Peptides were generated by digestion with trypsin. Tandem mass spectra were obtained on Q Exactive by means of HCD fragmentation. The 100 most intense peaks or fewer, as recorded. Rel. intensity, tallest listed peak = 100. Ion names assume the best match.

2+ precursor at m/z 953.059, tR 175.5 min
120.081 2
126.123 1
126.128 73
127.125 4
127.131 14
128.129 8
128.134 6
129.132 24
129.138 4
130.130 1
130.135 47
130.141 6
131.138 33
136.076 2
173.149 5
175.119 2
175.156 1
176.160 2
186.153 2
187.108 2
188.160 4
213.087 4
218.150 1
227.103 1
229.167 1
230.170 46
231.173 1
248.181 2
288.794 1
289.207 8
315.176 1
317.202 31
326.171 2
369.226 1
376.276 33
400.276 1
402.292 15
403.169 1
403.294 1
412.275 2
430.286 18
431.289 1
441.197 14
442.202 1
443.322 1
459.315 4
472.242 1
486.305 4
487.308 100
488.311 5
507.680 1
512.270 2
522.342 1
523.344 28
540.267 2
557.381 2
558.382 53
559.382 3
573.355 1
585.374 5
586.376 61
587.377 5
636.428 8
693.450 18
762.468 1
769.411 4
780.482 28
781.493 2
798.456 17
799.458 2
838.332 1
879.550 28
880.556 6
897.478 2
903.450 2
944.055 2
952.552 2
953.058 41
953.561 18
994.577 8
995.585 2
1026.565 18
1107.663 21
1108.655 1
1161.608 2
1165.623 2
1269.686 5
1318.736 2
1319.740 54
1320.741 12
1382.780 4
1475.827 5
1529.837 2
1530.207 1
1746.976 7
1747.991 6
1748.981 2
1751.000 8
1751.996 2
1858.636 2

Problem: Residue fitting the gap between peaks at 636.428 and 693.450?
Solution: For a gap of 57.022, the match is glycine (G), with residue mass 57.021.

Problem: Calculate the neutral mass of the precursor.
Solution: In daltons, 1904.103, from (m/z − 1.00728) × 2.

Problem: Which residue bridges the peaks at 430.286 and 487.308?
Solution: A difference of 57.022 is observed; it matches glycine (G), residue mass 57.021.

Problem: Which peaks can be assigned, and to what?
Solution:
120.081,imm. F
126.123,tag reporter
126.128,tag reporter
127.125,tag reporter
127.131,tag reporter
128.129,tag reporter
128.134,tag reporter
129.132,tag reporter
129.138,tag reporter
130.130,tag reporter
130.135,tag reporter
130.141,tag reporter
131.138,tag reporter
187.108,internal-VS
213.087,internal-PD
230.170,cleaved tag
231.173,cleaved tag iso1
289.207,a1
317.202,b1
326.171,internal-PDL
376.276,y1
402.292,a2
403.294,a2 iso1
412.275,b2-H2O
430.286,b2
431.289,b2 iso1
441.197,internal-PDLD
442.202,internal-PDLD iso1
459.315,a3
487.308,b3
488.311,b3 iso1
523.344,y2
540.267,internal-PDLDV
558.382,a4
559.382,a4 iso1
586.376,b4
587.377,b4 iso1
636.428,y3
693.450,y4
762.468,y5-H2O
780.482,y5
798.456,b6
799.458,b6 iso1
879.550,y6
880.556,y6 iso1
944.055,parent-H2O++
953.058,parent++
953.561,parent++ iso1
994.577,y7
995.585,y7 iso1
1026.565,b8
1107.663,y8
1269.686,b11
1319.740,y10
1320.741,y10 iso1
1382.780,b12
1475.827,y12
1529.837,b13

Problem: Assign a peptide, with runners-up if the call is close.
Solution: (+229.16)-SLGVPDLDVSGLFK(+229.16)
Certainty: 99%

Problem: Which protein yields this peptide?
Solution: Lysophosphatidylcholine acyltransferase 2 (LPCAT2, Q7L5N7), residues 460 to 473.

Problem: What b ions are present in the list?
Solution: b1, b2, b3, b4, b6, b8, b11, b12 and b13.